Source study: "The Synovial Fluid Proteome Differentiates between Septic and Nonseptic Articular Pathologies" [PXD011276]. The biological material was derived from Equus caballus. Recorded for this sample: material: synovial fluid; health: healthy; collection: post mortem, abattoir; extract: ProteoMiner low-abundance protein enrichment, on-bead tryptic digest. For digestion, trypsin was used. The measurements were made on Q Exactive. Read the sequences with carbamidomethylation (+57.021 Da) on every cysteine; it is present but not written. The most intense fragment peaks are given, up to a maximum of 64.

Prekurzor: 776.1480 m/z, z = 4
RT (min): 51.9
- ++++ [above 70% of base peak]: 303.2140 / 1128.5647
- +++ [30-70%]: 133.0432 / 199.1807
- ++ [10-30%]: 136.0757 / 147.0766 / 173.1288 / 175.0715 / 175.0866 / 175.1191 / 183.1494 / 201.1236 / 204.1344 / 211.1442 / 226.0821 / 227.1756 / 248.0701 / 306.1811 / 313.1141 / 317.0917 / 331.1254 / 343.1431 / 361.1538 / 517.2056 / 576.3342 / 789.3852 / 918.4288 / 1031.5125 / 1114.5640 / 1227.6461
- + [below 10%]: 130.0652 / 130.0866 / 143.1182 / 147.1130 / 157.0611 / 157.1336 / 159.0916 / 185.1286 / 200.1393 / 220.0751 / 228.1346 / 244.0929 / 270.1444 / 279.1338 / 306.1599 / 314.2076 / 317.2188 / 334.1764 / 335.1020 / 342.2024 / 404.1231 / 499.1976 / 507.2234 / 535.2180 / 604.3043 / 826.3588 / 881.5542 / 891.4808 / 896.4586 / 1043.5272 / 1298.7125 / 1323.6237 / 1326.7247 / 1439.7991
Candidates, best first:
  SSCSLIAFNSDRPGVLGIVPLEGQGEDKR 0.90
PTMs: only the fixed ones
Chemical formula: C132H217N39O45S
Theoretical neutral mass: 3100.5611 Da
Matched intensity: 65%
Cleavages seen: 10 of 28
From protein: Coronin (CORO7, F7ALQ9)
Residues: 40-68
Species: Equus caballus
Precursor neutral mass: 3100.563 Da
Fragment annotation: 133.0432 (immonium C(cam)) | 147.0766 (a2) | 157.0611 (b2-H2O) | 157.1336 (IA-CO internal) | 173.1288 (SL-CO internal) | 175.0715 (b2) | 175.1191 (y1) | 183.1494 (PL-CO internal) | 185.1286 (IA internal) | 199.1807 (LI-CO internal) | 201.1236 (SL internal) | 211.1442 (PL internal) | 220.0751 (SC-CO internal) | 227.1756 (LI internal) | 248.0701 (SC internal) | 303.2140 (y2) | 314.2076 (SLI internal) | 317.0917 (b3-H2O) | 335.1020 (b3) | 343.1431 (CSL-H2O internal) | 361.1538 (CSL internal) | 404.1231 (b4-H2O) | 507.2234 (a5) | 517.2056 (b5-H2O) | 535.2180 (b5) | 604.3043 (y5) | 789.3852 (y7) | 918.4288 (y8) | 1031.5125 (y9) | 1128.5647 (y10)